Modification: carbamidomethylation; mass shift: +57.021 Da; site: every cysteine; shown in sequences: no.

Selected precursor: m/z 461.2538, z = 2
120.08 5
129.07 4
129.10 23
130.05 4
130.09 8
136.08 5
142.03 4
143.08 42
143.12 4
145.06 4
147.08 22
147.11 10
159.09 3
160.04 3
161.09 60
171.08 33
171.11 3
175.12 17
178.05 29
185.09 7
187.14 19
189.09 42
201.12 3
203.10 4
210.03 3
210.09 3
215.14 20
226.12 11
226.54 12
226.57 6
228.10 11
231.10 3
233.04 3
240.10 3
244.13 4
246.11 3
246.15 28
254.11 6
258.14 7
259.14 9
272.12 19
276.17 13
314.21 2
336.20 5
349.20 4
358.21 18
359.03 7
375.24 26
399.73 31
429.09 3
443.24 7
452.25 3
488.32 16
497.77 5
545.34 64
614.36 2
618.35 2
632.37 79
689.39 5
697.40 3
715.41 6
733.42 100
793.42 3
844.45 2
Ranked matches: {"STTSGLVTR": 0.99}
Elemental formula: C37H68N12O15
Mass error: +0.4 ppm
Backbone bonds with an ion: 7 of 8
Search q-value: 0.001
Source protein: MarR family transcriptional regulator (CBS1_02130, A0ABX5QQG9)
Residues: 75-83
Organism: Fervidobacterium changbaicum
Neutral mass: 920.493 Da
Fragment ions:
- internal-GL-CO, 143.12
- internal-SG, 145.06
- a2+, 161.09
- b2-H2O+, 171.08
- internal-GL, 171.11
- y1+, 175.12
- internal-TT-H2O, 185.09
- b2+, 189.09
- internal-VT, 201.12
- internal-TT, 203.10
- internal-SGL, 258.14
- y2-NH3+, 259.14
- b3-H2O+, 272.12
- y2+, 276.17
- internal-LVT, 314.21
- y3-NH3+, 358.21
- y3+, 375.24
- p-H2O++, 452.25
- y4+, 488.32
- y5+, 545.34
- y6-H2O+, 614.36
- y6+, 632.37
- y7-H2O+, 715.41
- y7+, 733.42

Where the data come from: The biological material was derived from Fervidobacterium changbaicum. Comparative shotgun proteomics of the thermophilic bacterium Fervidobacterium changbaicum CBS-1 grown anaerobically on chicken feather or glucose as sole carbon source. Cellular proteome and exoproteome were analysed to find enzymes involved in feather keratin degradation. Bead-beating protein extraction, short SDS-PAGE migration, single band excision, cysteine alkylation, trypsin digestion; Exploris 480 data-dependent acquisition, label-free spectral counting. Recorded for this sample: strain: CBS-1; genome: CP026721. Digestion of the proteins employed trypsin. The mass spectrometer was Orbitrap Exploris 480.